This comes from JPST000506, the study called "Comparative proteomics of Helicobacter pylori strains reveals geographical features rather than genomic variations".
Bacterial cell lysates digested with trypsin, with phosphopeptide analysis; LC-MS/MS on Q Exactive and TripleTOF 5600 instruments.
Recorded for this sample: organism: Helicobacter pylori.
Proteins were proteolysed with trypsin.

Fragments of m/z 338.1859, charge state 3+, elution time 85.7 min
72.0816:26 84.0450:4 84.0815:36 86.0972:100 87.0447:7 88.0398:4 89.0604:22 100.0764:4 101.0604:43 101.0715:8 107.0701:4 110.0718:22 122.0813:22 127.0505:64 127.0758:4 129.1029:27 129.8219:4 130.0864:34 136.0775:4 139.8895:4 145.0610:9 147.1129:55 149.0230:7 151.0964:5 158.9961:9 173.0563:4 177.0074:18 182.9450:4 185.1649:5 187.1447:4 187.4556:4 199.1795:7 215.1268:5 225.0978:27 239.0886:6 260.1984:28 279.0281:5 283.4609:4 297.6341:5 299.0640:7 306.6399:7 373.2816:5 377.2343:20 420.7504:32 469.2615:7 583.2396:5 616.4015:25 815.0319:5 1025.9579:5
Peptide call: GDSHSGVIIK
Confidence in the match: 0.99
Mods: none
Calculated mass: 1011.5349 Da
Cleavages seen: 6 of 9
Peak assignments: y1+ = 147.1129; y2+ = 260.1984; y3+ = 373.2816; y3++ = 187.1447; y6+ = 616.4015; y7++ = 377.2343; y8++ = 420.7504; b2+ = 173.0563; y1-H2O+ = 129.1029; y1-NH3+ = 130.0864; y9-H2O++ = 469.2615; a2+ = 145.0610; internal SH = 225.0978; Imm-V = 72.0816; Imm-K-NH3 = 84.0815; Imm-L/I = 86.0972; Imm-D = 88.0398; Imm-H = 110.0718